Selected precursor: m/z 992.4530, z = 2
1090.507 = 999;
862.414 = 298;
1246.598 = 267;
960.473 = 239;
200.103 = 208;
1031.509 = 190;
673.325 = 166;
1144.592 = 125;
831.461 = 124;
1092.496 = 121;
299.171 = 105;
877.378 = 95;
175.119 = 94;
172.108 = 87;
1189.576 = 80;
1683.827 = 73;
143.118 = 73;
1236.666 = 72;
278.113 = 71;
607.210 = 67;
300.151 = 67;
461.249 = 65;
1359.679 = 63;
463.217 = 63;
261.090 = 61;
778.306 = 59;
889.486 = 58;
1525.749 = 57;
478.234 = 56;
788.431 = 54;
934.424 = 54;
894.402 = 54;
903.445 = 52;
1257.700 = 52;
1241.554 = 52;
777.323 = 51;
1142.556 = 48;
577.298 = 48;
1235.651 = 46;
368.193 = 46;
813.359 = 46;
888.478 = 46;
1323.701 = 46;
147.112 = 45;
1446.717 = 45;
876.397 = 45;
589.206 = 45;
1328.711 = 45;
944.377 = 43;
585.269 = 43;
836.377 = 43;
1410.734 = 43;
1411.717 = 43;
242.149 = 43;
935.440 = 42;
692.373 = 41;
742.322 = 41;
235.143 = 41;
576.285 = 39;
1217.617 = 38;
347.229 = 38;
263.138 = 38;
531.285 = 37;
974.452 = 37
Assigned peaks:
- 147.112: y1 +K
- 478.234: y4 +EAM
- 577.298: y5 +V
- 862.414: y8 +PGM
- 1090.507: y10 +PM
- 1189.576: y11 +V
- 1246.598: y12 +G
- 1359.679: y13 +L
- 1446.717: y14 +S
- 261.090: b2 +EM
- 894.402: b8
- 777.323: b7-18
- 778.306: b7-17
- 876.397: b8-18
- 877.378: b8-17
- 278.113: int YN
- 585.269: int PGMVEA
ID: EMYNSLGVPMPGMVEAMK
Reliability: 99%
Precursor mass error: -3.0 ppm; Intensity explained: 42%

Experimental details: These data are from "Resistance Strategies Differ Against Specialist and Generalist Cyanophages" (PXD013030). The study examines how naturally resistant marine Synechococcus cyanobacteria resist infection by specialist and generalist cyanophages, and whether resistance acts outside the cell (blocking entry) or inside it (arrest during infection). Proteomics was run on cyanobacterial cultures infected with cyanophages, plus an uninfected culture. Sample details: organism: Synechococcus; treatment: uninfected. Protease: trypsin. Instrument = Q Exactive; fragmentation = HCD.